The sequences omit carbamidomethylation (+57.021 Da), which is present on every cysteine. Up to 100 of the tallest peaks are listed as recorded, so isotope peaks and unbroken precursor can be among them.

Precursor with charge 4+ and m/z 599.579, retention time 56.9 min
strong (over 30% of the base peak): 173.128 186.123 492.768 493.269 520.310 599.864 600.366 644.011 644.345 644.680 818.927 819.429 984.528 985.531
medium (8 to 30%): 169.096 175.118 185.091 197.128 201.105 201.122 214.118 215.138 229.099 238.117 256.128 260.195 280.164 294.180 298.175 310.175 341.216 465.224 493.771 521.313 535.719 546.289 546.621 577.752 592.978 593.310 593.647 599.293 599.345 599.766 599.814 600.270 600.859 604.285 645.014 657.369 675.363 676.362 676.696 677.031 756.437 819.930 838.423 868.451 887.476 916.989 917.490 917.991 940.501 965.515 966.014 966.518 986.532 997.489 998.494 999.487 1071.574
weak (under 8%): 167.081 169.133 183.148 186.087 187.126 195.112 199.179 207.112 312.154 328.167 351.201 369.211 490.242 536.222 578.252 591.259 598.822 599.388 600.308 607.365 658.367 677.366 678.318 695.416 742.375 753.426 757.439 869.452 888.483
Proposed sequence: APSLPPPVPSHQTSRPPGPPPGPK
Estimated confidence: highly likely
Alternative assignments: none found
Mods: none
Elemental formula: C109H171N31O30
Intensity explained: 31%
Cleavages seen: 6 of 23
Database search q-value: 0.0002
Marked peaks: y16^2+ 818.93 | y16^3+ 546.29 | y18^2+ 916.99 | y19^2+ 965.52 | y19^3+ 644.01 | y20^3+ 676.36 | b2 169.10 | b3 256.13 | b4 369.21 | b3-18 238.12 | b4-18 351.20 | a4 341.22 | int PSL-18 280.16 | int PPV 294.18 | int PSL 298.18 | y16^3+ M+1 546.62 | y19^3+ M+1 644.35 | y19^3+ M+2 644.68 | y19^3+ M+3 645.01 | y20^3+ M+1 676.70 | y20^3+ M+2 677.03 | y20^3+ M+3 677.37 | y16^2+ M+1 819.43 | y16^2+ M+2 819.93 | y18^2+ M+1 917.49 | y18^2+ M+2 917.99 | y19^2+ M+1 966.01 | y19^2+ M+2 966.52

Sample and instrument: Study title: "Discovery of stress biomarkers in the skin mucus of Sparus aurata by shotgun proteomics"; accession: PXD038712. This one is from Sparus aurata. Recorded for this sample: material: skin mucus; treatment: hypoxia. Enzyme: trypsin. The measurements were made on Q Exactive.